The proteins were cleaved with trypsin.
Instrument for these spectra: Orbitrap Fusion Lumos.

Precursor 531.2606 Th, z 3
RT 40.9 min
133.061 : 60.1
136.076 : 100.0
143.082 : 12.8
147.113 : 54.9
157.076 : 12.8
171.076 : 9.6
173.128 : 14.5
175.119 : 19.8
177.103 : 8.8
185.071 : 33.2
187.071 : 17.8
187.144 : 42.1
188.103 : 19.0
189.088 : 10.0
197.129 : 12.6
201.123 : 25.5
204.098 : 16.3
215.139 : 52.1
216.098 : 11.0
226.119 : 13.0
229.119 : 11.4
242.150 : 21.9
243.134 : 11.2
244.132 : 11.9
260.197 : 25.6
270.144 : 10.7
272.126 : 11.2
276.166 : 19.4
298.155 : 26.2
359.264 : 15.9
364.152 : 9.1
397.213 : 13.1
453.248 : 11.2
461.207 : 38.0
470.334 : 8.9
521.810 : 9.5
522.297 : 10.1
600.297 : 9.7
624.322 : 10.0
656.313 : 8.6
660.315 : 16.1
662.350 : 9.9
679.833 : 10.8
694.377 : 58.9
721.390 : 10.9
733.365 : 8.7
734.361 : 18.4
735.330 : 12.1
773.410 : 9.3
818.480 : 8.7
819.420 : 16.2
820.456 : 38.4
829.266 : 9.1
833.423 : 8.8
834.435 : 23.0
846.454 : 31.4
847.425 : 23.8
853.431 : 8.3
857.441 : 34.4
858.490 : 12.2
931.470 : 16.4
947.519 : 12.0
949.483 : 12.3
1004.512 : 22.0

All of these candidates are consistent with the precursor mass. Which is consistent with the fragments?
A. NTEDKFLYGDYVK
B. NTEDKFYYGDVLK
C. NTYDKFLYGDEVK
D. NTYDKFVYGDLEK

B fits best. Matched b and y ion counts: 6 for A, 9 for B, 2 for C and 2 for D.

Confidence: confident, 99%
Annotated peaks:
  147.113 y1
  260.197 y2
  359.264 y3
  694.377 y6
  857.441 y7
  1004.512 y8
  624.322 y10++
  216.098 b2
  735.330 b6
  679.833 y11-H2O++
  188.103 a2
  272.126 int. GDV
  136.076 immonium Y